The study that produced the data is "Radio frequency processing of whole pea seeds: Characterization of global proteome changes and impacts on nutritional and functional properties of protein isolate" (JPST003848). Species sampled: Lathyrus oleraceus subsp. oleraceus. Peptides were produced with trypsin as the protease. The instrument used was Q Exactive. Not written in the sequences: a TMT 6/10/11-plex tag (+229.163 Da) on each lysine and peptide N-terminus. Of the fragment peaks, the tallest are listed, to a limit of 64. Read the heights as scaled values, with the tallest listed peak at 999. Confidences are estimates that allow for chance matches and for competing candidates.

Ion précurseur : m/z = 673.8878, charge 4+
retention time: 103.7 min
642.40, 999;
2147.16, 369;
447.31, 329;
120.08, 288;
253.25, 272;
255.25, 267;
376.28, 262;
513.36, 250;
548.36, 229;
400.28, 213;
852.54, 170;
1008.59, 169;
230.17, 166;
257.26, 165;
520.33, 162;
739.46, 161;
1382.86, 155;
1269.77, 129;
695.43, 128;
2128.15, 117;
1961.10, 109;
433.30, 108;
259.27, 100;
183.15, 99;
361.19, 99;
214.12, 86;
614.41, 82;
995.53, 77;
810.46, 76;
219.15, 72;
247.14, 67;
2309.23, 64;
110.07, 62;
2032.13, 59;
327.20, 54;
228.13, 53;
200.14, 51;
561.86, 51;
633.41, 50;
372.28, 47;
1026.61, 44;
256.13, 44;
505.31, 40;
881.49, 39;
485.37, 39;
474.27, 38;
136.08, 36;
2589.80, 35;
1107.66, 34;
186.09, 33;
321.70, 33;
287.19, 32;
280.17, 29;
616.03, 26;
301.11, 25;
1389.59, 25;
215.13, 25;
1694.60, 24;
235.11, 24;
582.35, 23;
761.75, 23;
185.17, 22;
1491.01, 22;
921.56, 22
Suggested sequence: GLIEPISSVFVNLVNADFTAK
How sure: 0.99
Modifications: only the fixed ones | Chemical formula: C119[13C]8H204N26[15N]2O35 | Precursor error: -1.2 ppm | Intensity explained: 63% | Bond coverage: 14 of 20 | Order taken from the database: V9-V14
Marked peaks:
642.40, 999 <b4>;
2147.16, 369 <none>;
447.31, 329 <y2>;
120.08, 288 <imm. F>;
253.25, 272 <none>;
255.25, 267 <none>;
376.28, 262 <y1>;
513.36, 250 <b3>;
548.36, 229 <y3>;
400.28, 213 <b2>;
852.54, 170 <b6>;
1008.59, 169 <b8-H2O>;
230.17, 166 <intact tag>;
257.26, 165 <none>;
520.33, 162 <none>;
739.46, 161 <b5>;
1382.86, 155 <none>;
1269.77, 129 <none>;
695.43, 128 <y4>;
2128.15, 117 <b18-NH3>;
1961.10, 109 <none>;
433.30, 108 <none>;
259.27, 100 <none>;
183.15, 99 <none>;
361.19, 99 <int(FVN)>;
214.12, 86 <int(VN)>;
614.41, 82 <a4>;
995.53, 77 <y7>;
810.46, 76 <y5>;
219.15, 72 <int(VF-CO)>;
247.14, 67 <int(VF)>;
2309.23, 64 <none>;
110.07, 62 <none>;
2032.13, 59 <none>;
327.20, 54 <int(VNL)>;
228.13, 53 <int(NL)>;
200.14, 51 <int(NL-CO)>;
561.86, 51 <none>;
633.41, 50 <none>;
372.28, 47 <a2>;
1026.61, 44 <b8>;
256.13, 44 <none>;
505.31, 40 <none>;
881.49, 39 <y6>;
485.37, 39 <a3>;
474.27, 38 <int(FVNL)>;
136.08, 36 <none>;
2589.80, 35 <none>;
1107.66, 34 <b9-H2O>;
186.09, 33 <int(NA)>;
321.70, 33 <none>;
287.19, 32 <b1>;
280.17, 29 <none>;
616.03, 26 <none>;
301.11, 25 <int(NAD)>;
1389.59, 25 <none>;
215.13, 25 <none>;
1694.60, 24 <none>;
235.11, 24 <none>;
582.35, 23 <none>;
761.75, 23 <none>;
185.17, 22 <none>;
1491.01, 22 <none>;
921.56, 22 <b7-H2O>